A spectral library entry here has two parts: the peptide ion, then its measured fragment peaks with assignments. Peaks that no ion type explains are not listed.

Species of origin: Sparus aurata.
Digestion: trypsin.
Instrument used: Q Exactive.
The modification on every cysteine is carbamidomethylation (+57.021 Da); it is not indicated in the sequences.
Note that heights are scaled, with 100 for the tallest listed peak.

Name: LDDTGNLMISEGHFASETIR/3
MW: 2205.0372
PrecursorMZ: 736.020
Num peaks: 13
201.123 42 a2
229.118 45 b2
285.155 31 internal-GNL
605.323 36 y5
676.360 76 y6
795.896 29 y14^2
823.429 67 y7
960.490 49 y8
1017.510 100 y9
1146.546 39 y10
1233.586 97 y11
1346.661 75 y12
1477.709 57 y13
Conf.: 0.99

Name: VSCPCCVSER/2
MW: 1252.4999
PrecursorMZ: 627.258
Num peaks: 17
133.043 57 immonium C(cam)
169.097 7 b2-18
175.119 18 y1
187.108 10 b2
258.090 10 internal-CP
329.127 40 b3-18
391.193 21 y3
418.122 10 internal-CPC
454.192 52 y7^2
490.262 9 y4
517.191 8 internal-PCCV
525.202 9 y8-18^2
534.206 18 y8^2
650.290 21 y5
810.321 21 y6
907.375 100 y7
1067.404 9 y8
Conf.: 0.99

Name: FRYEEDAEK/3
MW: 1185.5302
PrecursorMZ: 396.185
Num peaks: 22
84.045 74 immonium E-18
84.081 84 immonium K-17
88.040 12 immonium D
102.055 84 immonium E
112.087 11 immonium R-17
120.081 100 immonium F
129.102 83 y1-18
130.086 45 y1-17
136.075 68 immonium Y
147.113 60 y1
258.144 28 y2-18
287.150 56 b2-17
304.176 49 b2
347.192 22 y3
439.245 7 a3
444.208 7 y4-18
462.219 23 y4
467.240 20 b3
568.286 12 a4
573.250 13 y5-18
591.260 9 y5
596.281 25 b4
Conf.: 0.99